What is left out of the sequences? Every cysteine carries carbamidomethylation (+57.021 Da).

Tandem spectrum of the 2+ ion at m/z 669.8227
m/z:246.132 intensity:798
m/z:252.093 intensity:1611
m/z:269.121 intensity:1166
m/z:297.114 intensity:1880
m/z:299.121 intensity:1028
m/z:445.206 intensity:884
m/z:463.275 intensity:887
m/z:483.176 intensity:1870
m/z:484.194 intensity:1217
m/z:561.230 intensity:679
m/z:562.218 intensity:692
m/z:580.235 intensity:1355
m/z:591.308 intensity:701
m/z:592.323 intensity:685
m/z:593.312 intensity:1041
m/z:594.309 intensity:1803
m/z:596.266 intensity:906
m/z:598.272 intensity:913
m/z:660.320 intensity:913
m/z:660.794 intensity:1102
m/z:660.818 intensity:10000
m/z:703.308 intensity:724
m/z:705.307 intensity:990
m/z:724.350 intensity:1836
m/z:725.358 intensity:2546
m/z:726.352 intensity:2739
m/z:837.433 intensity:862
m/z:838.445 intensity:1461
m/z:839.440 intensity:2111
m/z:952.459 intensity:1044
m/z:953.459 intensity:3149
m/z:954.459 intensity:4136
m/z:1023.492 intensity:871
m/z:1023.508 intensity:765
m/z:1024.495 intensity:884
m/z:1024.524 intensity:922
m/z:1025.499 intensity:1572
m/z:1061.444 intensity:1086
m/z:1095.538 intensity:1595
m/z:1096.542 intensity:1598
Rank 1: QQGASRPGPQNAQ [0.45]
Fragment matches: 297.11 b3-NH3, 660.82 p-H2O++, 725.36 b7, 954.46 y9, 1025.50 y10

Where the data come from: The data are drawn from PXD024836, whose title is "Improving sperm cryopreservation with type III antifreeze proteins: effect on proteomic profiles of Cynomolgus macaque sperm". Sample details: organism: Macaca fascicularis; material: sperm. Digestion was done with trypsin. The measurements were made on timsTOF Pro.